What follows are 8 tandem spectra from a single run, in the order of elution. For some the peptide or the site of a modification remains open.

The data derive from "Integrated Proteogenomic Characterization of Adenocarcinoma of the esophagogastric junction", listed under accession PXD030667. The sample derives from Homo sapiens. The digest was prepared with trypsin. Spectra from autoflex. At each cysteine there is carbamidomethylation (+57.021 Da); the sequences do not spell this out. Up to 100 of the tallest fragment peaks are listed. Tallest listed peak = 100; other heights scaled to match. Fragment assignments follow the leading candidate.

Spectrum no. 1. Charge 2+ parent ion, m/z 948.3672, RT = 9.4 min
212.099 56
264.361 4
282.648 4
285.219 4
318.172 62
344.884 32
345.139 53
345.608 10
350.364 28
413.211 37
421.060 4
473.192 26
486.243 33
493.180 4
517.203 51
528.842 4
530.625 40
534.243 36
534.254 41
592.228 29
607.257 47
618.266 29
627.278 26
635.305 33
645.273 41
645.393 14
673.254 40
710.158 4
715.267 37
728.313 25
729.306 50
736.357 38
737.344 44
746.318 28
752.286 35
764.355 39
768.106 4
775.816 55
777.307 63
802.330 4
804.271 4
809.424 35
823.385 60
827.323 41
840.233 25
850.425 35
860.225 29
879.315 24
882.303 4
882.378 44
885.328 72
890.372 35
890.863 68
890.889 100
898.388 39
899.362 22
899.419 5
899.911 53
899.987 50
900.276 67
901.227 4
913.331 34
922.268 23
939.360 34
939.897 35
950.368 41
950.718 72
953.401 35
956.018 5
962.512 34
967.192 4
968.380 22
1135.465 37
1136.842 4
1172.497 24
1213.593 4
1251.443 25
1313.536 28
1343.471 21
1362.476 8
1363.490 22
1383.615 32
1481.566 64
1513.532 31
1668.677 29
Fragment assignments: 885.328 = a8 | 823.385 = y8 | 345.139 = b3 | 729.306 = b7-NH3 | 645.273 = b6 | 736.357 = y7 | 939.360 = prec-H2O^2+ | 913.331 = b8 | 635.305 = y6 | 618.266 = y6-NH3 | 746.318 = b7 | 627.278 = b6-H2O | 728.313 = b7-H2O | 1251.443 = y11 | 1362.476 = y12-NH3
Potential peptides: {"TQDATQTS(+79.97)CSTQSDASK": "65%", "TQDATQT(+79.97)SCSTQSDASK": "25%"}
Localization is not certain.

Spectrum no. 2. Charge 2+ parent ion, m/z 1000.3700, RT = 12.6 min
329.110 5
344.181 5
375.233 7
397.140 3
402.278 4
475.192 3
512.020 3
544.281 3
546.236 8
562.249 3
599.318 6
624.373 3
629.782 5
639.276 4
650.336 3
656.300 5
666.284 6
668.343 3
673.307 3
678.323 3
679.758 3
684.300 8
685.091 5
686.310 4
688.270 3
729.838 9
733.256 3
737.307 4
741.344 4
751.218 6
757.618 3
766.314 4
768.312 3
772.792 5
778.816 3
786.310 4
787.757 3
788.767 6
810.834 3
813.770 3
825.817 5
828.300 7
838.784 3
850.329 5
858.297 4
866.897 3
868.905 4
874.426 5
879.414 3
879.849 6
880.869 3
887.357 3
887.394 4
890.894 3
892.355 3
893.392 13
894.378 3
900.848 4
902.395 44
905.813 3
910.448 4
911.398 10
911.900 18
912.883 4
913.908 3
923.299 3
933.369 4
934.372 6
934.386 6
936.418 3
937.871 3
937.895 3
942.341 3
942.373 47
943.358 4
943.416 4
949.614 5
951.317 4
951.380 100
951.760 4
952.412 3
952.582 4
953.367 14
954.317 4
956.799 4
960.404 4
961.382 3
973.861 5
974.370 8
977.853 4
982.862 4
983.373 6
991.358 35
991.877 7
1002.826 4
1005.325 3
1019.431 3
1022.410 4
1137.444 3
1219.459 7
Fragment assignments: 951.380 = prec-H3PO4^2+ | 991.358 = prec-H2O^2+ | 1219.459 = y10-H2O | 375.233 = y3 | 991.877 = prec-NH3^2+ | 599.318 = y5 | 766.314 = y6 | 668.343 = y6-H3PO4 | 778.816 = y13-H3PO4^2+
Potential peptides: {"ETDS(+79.97)IHSCHSS(+79.97)HSLSR": "20%", "ETDS(+79.97)IHS(+79.97)CHSSHSLSR": "15%", "ETDSIHSCHS(+79.97)S(+79.97)HSLSR": "15%", "ETDSIHS(+79.97)CHSS(+79.97)HSLSR": "10%"}
Localization is not certain.

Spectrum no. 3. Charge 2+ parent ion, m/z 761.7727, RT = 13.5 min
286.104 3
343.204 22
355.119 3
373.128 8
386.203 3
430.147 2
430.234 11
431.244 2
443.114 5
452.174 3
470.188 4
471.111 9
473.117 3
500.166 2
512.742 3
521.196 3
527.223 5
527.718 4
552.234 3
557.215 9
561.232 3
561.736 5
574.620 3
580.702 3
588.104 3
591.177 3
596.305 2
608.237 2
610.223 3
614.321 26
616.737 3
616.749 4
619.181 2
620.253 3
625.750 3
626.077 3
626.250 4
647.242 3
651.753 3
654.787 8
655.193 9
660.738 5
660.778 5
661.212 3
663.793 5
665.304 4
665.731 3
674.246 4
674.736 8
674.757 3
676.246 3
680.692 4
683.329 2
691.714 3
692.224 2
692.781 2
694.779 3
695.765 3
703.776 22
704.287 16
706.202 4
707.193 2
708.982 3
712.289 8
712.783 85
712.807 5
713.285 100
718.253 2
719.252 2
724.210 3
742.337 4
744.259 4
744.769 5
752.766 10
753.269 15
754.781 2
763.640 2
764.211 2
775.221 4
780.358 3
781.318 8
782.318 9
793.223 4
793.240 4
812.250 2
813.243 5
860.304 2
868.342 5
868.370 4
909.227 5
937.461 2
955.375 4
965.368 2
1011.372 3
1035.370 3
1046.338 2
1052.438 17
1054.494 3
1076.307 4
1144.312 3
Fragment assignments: 713.285 = prec-H3PO4^2+ isotope | 712.783 = prec-H3PO4^2+ | 614.321 = y6 | 343.204 = y3 | 1052.438 = y10 | 753.269 = prec-NH3^2+ | 430.234 = y4 | 752.766 = prec-H2O^2+ | 557.215 = b6-H3PO4 | 655.193 = b6 | 471.111 = b4 | 781.318 = y7 | 674.736 = y12^2+ | 373.128 = b4-H3PO4 | 909.227 = b8 | 443.114 = a4 | 868.370 = y8 | 470.188 = b5-H3PO4 | 955.375 = y9 | 626.250 = y12-H3PO4^2+ isotope | 561.232 = y11-H3PO4^2+ | 665.731 = y12-H2O^2+ | 625.750 = y12-H3PO4^2+ | 286.104 = b3-H2O | 610.223 = y11^2+ | 724.210 = b7-H2O | 718.253 = y13^2+ | 596.305 = y6-H2O | 683.329 = y7-H3PO4
Potential peptides: {"SSES(+79.97)PSSS(+79.97)PSSPAR": "98%"}
Modified residues: phosphorylation on S4 and phosphorylation on S8
Calculated mass: 1521.5386 Da
Stretches of unproven order: P9-S10, P12-R14

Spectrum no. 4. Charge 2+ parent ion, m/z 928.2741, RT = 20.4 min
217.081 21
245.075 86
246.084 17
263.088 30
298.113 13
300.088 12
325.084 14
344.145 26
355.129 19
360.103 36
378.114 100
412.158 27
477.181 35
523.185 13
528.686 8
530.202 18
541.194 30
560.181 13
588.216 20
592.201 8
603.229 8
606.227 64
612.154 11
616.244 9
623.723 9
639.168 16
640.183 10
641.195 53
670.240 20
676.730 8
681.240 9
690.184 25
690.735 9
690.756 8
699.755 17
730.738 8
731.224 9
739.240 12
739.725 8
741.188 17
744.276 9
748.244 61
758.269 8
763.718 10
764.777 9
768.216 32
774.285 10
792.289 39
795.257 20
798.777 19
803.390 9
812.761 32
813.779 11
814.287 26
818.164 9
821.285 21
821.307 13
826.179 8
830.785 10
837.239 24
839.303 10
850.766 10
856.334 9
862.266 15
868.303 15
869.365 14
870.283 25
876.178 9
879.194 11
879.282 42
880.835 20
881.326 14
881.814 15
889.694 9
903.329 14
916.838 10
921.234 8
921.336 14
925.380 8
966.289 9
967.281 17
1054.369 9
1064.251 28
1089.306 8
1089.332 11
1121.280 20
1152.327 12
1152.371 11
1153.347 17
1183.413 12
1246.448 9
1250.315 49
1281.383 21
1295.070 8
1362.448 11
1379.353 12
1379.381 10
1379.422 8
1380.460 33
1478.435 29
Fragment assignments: 378.114 = y3 | 245.075 = y2-H2O | 606.227 = y5 | 1250.315 = b13 | 879.282 = prec-H3PO4^2+ | 792.289 = y7 | 360.103 = y3-H2O | 477.181 = y4 | 1380.460 = b15-H3PO4 | 768.216 = b9 | 263.088 = y2 | 541.194 = b8-H3PO4 | 1478.435 = b15 | 1064.251 = b11 | 412.158 = b7-H3PO4 | 344.145 = internal-EVD | 837.239 = b10-H3PO4 | 1281.383 = b14-H3PO4 | 588.216 = y5-H2O | 670.240 = b9-H3PO4 | 1121.280 = b12 | 639.168 = b8 | 921.336 = y8 | 903.329 = y8-H2O | 298.113 = b5-H3PO4 | 1152.327 = b13-H3PO4 | 774.285 = y7-H2O | 1379.381 = b14 | 966.289 = b11-H3PO4
Potential peptides: {"GGGS(+79.97)GGGEES(+79.97)EGEEVDED": "99%"}
Modified residues: phosphorylation on S4 and phosphorylation on S10
Calculated mass: 1854.5354 Da
Stretches of unproven order: G1-E8, E17-D18

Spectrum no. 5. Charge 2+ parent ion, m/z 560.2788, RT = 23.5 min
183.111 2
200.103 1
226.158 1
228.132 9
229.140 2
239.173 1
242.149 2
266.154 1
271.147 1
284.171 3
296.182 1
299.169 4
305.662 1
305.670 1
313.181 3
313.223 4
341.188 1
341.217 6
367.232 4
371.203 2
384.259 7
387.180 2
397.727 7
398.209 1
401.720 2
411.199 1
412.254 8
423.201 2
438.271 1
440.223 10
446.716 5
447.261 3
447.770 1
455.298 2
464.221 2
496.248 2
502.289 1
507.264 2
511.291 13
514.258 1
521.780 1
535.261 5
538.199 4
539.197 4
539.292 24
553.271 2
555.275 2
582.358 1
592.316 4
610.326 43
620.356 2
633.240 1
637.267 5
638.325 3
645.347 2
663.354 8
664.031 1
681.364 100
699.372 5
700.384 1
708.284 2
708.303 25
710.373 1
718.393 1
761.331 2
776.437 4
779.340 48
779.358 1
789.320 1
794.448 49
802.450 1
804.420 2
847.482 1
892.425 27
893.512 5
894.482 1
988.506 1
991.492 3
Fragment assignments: 681.364 = y7-H3PO4 | 794.448 = y8-H3PO4 | 779.340 = y7 | 610.326 = y6-H3PO4 | 892.425 = y8 | 708.303 = y6 | 539.292 = y5-H3PO4 | 511.291 = prec-H3PO4^2+ | 440.223 = y4-H3PO4 | 228.132 = b3 | 412.254 = b5 | 397.727 = y8-H3PO4^2+ | 384.259 = a5 | 341.217 = b4 | 893.512 = y9-H3PO4 | 637.267 = y5 | 446.716 = y8^2+ | 313.223 = a4 | 538.199 = y4 | 284.171 = y2 | 447.261 = y9-H3PO4^2+ | 991.492 = y9 | 496.248 = y9^2+ | 242.149 = internal-AAV | 371.203 = y3 | 761.331 = y7-H2O | 582.358 = b7 | 341.188 = y7-H3PO4^2+ | 305.670 = y6-H3PO4^2+
Potential peptides: {"GAVLAAVS(+79.97)SHK": "90%", "GAVLAAVSS(+79.97)HK": "10%"}
Localization is not certain.
Modified residues: phosphorylation on S8
Calculated mass: 1118.5485 Da
Stretches of unproven order: G1-A2, H10-K11

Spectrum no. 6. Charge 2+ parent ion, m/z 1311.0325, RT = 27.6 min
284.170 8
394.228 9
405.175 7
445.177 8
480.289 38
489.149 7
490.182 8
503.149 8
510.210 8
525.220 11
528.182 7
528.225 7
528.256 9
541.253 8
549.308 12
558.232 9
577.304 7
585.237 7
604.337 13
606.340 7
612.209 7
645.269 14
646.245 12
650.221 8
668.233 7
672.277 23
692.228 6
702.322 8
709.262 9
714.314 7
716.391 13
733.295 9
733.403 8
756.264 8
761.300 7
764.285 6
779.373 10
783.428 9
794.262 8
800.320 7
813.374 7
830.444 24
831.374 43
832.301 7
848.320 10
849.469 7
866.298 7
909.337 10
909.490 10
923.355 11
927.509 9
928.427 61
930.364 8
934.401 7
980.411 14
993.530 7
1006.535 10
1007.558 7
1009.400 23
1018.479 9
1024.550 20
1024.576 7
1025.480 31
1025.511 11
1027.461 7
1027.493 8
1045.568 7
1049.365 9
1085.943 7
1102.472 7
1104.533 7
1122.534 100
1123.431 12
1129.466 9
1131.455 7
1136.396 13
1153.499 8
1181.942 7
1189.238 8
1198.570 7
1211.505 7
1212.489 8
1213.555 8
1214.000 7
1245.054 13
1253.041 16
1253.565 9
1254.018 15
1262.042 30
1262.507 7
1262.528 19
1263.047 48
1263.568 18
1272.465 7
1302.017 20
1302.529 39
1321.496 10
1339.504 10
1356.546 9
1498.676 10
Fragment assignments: 1122.534 = y10 | 928.427 = y8 | 831.374 = y7 | 1302.529 = prec-NH3^2+ | 480.289 = y4 | 1025.480 = y9 | 1262.042 = prec-H3PO4^2+ | 830.444 = y8-H3PO4 | 1302.017 = prec-H2O^2+ | 1024.550 = y10-H3PO4 | 549.308 = y5-H3PO4 | 1123.431 = b11 | 1321.496 = b13-H2O | 909.337 = b9 | 1339.504 = b13 | 1129.466 = y21^2+ | 927.509 = y9-H3PO4 | 284.170 = y2 | 733.403 = y7-H3PO4 | 650.221 = b6-H2O | 668.233 = b6 | 1104.533 = y10-H2O | 1085.943 = y20^2+ | 528.225 = internal-PVDSE
Potential peptides: {"EAYSGCSGPVDSECPPPPSS(+79.97)PVHK": "98%"}
Modified residues: phosphorylation on S20
Calculated mass: 2620.0611 Da
Stretches of unproven order: E1-Y3, G5-C6, S7-P9, V10-D11, S12-E13, P18-S20, P21-V22, H23-K24

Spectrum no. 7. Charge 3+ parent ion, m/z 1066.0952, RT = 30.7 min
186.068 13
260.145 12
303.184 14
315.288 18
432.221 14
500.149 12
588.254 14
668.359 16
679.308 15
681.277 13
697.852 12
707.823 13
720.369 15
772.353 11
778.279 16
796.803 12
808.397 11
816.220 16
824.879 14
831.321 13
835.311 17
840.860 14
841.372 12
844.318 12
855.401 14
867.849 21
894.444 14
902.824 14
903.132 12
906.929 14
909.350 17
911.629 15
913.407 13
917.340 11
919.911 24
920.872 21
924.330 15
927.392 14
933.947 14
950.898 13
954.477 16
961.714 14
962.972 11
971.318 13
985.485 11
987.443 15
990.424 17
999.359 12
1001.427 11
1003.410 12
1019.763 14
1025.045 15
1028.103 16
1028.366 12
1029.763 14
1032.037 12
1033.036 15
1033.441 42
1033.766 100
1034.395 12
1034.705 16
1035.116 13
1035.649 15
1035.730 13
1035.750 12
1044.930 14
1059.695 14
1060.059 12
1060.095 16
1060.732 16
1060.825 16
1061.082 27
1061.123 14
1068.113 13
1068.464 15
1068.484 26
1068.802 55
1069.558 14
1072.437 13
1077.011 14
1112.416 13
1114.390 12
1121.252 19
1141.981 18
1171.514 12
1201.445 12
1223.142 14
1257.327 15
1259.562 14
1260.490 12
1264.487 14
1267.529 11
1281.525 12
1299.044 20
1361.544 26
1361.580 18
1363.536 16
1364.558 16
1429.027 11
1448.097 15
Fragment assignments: 1033.441 = prec-H3PO4^3+ | 919.911 = b18^2+ | 954.477 = b10 | 1060.095 = prec-H2O^3+ | 1364.558 = y25^2+ | 432.221 = y4 | 855.401 = b17^2+ | 697.852 = b14^2+ | 1260.490 = y12-H3PO4 | 1114.390 = y10 | 999.359 = y9 | 772.353 = y8-H3PO4 | 917.340 = y17-H3PO4^2+
Potential peptides: {"RPGASPTGETPTIEEGEEDEDEAS(+79.97)EAEGAR": "90%"}
Modified residues: phosphorylation on S24
Calculated mass: 3195.3001 Da
Stretches of unproven order: R1-S5, P6-T10, P11-E14, E15-E17, D19-E20, E22-A26, E27-R30

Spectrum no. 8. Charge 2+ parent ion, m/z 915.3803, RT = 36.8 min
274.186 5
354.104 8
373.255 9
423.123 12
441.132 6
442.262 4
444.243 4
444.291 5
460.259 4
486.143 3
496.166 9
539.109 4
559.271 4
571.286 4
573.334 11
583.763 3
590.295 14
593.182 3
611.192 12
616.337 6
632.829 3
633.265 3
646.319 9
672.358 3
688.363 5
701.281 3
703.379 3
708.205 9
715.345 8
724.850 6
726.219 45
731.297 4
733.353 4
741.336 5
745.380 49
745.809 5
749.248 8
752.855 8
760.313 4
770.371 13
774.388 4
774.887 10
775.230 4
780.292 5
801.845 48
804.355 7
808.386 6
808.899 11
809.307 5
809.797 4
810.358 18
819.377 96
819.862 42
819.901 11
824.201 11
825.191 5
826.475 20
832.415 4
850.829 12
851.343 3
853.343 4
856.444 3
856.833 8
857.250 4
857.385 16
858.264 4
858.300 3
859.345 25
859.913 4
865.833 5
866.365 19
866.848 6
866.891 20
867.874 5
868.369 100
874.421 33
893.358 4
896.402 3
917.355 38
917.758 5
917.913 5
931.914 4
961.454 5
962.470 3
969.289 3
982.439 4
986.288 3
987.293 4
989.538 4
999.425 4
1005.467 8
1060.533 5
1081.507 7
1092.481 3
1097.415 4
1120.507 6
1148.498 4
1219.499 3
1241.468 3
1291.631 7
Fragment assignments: 646.319 = b6 | 856.833 = y15-H2O^2+ | 354.104 = y3-H2O | 715.345 = b7-H2O | 749.248 = y6 | 1291.631 = b12 | 1081.507 = b10 | 441.132 = y4-H3PO4 | 865.833 = y15^2+ | 809.307 = y14^2+ | 539.109 = y4 | 1097.415 = y9 | 571.286 = b5-H2O | 442.262 = b4 | 760.313 = y14-H3PO4^2+ | 733.353 = b7 | 999.425 = y9-H3PO4 | 1241.468 = y11
Potential peptides: {"VLTQM(+15.99)GSPHNPIS(+79.97)S(+79.97)VS": "60%", "VLTQM(+15.99)GSPHNPISS(+79.97)VS(+79.97)": "20%", "VLTQM(+15.99)GSPHNPIS(+79.97)SVS(+79.97)": "5%"}
Localization is not certain.